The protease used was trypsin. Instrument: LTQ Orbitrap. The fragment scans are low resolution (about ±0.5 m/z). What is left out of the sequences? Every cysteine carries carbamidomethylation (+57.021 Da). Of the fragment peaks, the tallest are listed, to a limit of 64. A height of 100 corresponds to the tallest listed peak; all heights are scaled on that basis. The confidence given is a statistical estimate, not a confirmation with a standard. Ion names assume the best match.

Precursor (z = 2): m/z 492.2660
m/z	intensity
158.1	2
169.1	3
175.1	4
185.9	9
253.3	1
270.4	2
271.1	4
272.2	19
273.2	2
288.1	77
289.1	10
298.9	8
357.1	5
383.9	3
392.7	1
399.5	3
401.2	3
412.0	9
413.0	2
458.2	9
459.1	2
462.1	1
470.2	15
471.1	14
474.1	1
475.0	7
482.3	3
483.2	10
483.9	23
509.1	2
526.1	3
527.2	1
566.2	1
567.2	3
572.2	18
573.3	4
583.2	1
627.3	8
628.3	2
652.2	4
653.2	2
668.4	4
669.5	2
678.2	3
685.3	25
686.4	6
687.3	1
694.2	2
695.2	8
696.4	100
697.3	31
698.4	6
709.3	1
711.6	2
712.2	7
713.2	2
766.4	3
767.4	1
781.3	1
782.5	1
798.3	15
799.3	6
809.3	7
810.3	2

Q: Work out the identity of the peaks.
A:
- y(1), 175.1
- y(2), 272.2
- y(3), 401.2
- y(4), 458.2
- y(5), 572.2
- y(6), 685.3
- y(7), 798.3
- b(2), 185.9
- b(3), 298.9
- b(4), 412.0
- b(5), 526.1
- b(7), 712.2
- b(8), 809.3
- y(6)-NH3, 668.4
- b(2)-NH3, 169.1
- b(7)-NH3, 695.2
- a(3), 271.1
- p-H2O^2, 483.2
- b(4)+i, 413.0
- y(4)+i, 459.1
- b(5)+i, 527.2
- y(5)+i, 573.3
- y(6)-NH3+i, 669.5
- y(6)+i, 686.4
- b(7)+i, 713.2
- y(7)+i, 799.3
- b(8)+i, 810.3

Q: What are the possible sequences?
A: GQILNGEPR
Match confidence: very strong

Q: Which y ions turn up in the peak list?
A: y1, y2, y3, y4, y5, y6 and y7.

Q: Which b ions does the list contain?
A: b2, b3, b4, b5, b7 and b8.